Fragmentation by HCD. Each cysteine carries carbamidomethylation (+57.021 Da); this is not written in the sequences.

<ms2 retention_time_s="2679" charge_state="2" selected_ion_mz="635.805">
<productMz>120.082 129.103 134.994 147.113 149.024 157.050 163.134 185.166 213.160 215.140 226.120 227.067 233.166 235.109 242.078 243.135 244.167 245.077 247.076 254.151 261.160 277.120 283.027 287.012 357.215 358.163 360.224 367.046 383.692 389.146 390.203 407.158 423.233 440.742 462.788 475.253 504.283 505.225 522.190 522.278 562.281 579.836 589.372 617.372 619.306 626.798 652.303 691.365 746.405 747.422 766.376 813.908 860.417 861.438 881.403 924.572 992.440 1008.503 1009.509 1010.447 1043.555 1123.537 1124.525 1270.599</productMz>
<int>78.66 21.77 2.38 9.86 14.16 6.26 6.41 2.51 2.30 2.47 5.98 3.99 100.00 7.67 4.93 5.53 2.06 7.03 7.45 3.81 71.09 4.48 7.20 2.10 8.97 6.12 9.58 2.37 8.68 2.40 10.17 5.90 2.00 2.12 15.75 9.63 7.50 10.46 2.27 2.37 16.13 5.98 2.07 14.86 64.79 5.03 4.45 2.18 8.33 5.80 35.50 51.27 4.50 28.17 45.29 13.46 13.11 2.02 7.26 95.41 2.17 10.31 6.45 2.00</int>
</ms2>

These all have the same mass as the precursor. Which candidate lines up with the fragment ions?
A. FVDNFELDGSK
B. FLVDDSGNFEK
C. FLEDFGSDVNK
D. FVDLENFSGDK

FLEDFGSDVNK, labeled C. A count of matched b and y ions gives 2 for A, 6 for B, 14 for C and 3 for D.

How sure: confident, 99%
Fragment matches: 120.08 [imm. F]; 129.10 [y1-H2O]; 147.11 [y1]; 215.14 [int(LE-CO)]; 227.07 [int(ED-H2O)]; 233.17 [a2]; 243.14 [int(LE)]; 245.08 [int(ED)]; 261.16 [b2]; 358.16 [int(LED)]; 360.22 [y3]; 383.69 [y7 2+]; 390.20 [b3]; 407.16 [int(DFGS)]; 475.25 [y4]; 505.23 [b4]; 562.28 [y5]; 619.31 [y6]; 626.80 [parent-H2O 2+]; 652.30 [b5]; 766.38 [y7]; 881.40 [y8]; 992.44 [b9-H2O]; 1010.45 [b9]; 1123.54 [y10]; 1270.60 [parent]